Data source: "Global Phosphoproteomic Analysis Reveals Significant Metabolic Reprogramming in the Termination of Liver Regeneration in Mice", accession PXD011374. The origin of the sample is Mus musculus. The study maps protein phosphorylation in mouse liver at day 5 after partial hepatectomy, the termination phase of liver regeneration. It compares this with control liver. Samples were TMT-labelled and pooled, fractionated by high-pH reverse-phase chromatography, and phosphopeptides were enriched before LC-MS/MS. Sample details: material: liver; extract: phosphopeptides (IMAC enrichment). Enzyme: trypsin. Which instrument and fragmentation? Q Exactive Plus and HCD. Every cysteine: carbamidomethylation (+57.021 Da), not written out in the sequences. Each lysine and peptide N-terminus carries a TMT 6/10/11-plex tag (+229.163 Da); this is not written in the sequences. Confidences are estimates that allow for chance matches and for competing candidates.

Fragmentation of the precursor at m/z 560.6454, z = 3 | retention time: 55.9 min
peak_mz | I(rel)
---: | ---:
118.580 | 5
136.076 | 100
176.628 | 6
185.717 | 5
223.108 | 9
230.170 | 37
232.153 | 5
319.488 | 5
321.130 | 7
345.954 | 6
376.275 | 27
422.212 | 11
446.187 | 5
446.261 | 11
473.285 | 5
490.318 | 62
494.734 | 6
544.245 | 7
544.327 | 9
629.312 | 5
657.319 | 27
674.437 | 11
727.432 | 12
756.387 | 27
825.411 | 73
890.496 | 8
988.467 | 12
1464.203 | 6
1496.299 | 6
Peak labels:
y1+: 376.275
y2+: 490.318
y4+: 674.437
b3+: 657.319
b4+: 756.387
y3-NH3+: 544.327
b2-H3PO4+: 446.261
b5-H2O+: 825.411
b6-H2O+: 988.467
immonium Y: 136.076
whole tag: 230.170
Candidates, best first:
  S(ph)FLVSYIANK (confident, 99%)
Modified residues: phosphorylation on S1 | Molecular formula: C70[13C]8H125N14[15N]2O22P | Monoisotopic mass: 1678.9101 Da | Backbone bonds with an ion: 5 of 9 | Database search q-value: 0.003 | Protein match: Glutamine--tRNA ligase (Qars1, Q8BML9) | Position in protein: 70-79 | Protein's organism: Mus musculus | Neutral mass: 1678.914 Da | Order not shown by the fragments: S1-L3, S5-Y6, I7-A8